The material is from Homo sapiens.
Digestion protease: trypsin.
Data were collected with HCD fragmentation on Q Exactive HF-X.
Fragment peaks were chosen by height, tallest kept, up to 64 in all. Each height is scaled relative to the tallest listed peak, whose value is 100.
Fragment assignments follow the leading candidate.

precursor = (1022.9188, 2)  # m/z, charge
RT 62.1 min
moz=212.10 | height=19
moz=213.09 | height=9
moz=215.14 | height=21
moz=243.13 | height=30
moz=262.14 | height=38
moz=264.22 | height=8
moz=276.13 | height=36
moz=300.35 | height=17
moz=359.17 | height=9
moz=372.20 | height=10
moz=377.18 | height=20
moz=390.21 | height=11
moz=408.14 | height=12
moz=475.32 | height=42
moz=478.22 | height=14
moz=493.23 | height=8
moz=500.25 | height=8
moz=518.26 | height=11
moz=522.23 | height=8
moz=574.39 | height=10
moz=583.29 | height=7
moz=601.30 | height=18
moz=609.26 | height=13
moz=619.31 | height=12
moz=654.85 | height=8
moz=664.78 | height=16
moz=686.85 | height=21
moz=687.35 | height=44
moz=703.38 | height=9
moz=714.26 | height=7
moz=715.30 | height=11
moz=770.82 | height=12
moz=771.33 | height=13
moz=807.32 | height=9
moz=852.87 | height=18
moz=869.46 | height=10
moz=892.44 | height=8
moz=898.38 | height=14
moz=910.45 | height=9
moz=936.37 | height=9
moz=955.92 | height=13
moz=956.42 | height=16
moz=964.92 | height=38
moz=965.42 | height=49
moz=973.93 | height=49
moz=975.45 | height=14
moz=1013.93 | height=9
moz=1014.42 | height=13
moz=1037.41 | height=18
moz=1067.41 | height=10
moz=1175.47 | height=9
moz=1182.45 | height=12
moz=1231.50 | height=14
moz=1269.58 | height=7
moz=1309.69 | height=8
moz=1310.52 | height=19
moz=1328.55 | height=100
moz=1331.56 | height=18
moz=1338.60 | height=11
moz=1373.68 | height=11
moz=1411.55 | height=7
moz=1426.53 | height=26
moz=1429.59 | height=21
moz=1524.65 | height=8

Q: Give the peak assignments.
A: {"262.14": "y2 +DK", "478.22": "y4 +TD", "609.26": "y5 +M", "1426.53": "y12", "243.13": "b2 +EL", "390.21": "b3 +F", "518.26": "b4 +Q", "619.31": "b5 +T", "910.45": "b8 +PGH", "1269.58": "b11 +TEE", "807.32": "y7-H3PO4", "936.37": "y8-H3PO4", "1037.41": "y9-H3PO4", "1231.50": "y11-H3PO4", "1328.55": "y12-H3PO4", "664.78": "y12-H3PO4(2+)", "1429.59": "y13-H3PO4", "715.30": "y13-H3PO4(2+)", "852.87": "y15-H3PO4(2+)", "372.20": "b3-H2O", "500.25": "b4-H2O", "601.30": "b5-H2O", "892.44": "b8-H2O", "1338.60": "b12-H3PO4", "215.14": "a2", "973.93": "parent-H3PO4(2+)", "1013.93": "parent-H2O(2+)", "1014.42": "parent-NH3(2+)", "276.13": "int. FQ", "522.23": "int. PGHTE"}

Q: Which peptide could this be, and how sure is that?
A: ELFQTPGHTEES[Phospho]MTDDK (0.98)

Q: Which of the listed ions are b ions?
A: b2, b3, b4, b5, b8 and b11.

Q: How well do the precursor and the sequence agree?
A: From the calculated m/z, 1022.9139, an error of +4.8 ppm follows.

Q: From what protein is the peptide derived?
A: Proliferation marker protein Ki-67 (MKI67, P46013), residues 1959 to 1975.